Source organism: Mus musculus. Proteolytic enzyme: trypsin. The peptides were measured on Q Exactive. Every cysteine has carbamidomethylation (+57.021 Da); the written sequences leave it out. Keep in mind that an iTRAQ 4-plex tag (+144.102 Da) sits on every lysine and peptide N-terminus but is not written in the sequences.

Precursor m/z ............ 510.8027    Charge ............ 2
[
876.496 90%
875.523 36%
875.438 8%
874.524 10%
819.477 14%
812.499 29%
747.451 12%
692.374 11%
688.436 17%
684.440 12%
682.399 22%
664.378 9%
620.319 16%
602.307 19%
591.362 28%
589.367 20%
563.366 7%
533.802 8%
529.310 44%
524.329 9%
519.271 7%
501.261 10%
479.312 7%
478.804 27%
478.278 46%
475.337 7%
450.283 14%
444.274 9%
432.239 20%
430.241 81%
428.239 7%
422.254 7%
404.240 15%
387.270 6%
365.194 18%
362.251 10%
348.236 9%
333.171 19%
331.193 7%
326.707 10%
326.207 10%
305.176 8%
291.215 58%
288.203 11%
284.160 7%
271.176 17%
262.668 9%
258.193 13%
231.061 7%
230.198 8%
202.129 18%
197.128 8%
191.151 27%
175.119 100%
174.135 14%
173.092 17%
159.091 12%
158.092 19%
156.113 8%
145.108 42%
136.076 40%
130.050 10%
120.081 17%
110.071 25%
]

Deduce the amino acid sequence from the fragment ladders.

Neutral precursor mass: 1019.591 Da, from m/z 510.8027 at charge 2+.

We read the y series from the C-terminus, starting from water plus a proton (19.018):
y1 175.119: +156.101 = R
y2 288.203: +113.084 = L/I
y? 589.367: +301.164 = an unassigned stretch
y? 688.436: +99.069 = V
y? 819.477: +131.041 = M
How far from the last y ion to MH+? 201.12 = G with the terminal +144.10

b ladder, read from the N-terminal end, beginning with a proton (1.007):
b1 202.129: +201.122 = G with the terminal +144.10
b2 333.171: +131.042 = M
b3 432.239: +99.068 = V
b4 519.271: +87.032 = S
b5 620.319: +101.048 = T
The whole peptide (MH+ - H2O) lies 382.27 above the last b ion, matching an unassigned stretch

Between the cleavages of b 620.319 and y 288.203, by the precursor mass: 113.08 = L/I

The spectrum is assigned to GMVSTLLR, calculated mass 1019.592 Da. The steps do not tell L from I, so the letters chosen there are not shown by the ladders.

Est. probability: 99%
Marked peaks: y1 (175.119); y2 (288.203); y5 (589.367); y6 (688.436); y7 (819.477); b1 (202.129); b2 (333.171); b3 (432.239); b4 (519.271); b5 (620.319); y1-17 (158.092); y2-17 (271.176); b4-18 (501.261); b5-18 (602.307); a1 (174.135); a2 (305.176); a3 (404.240); cleaved tag (145.108)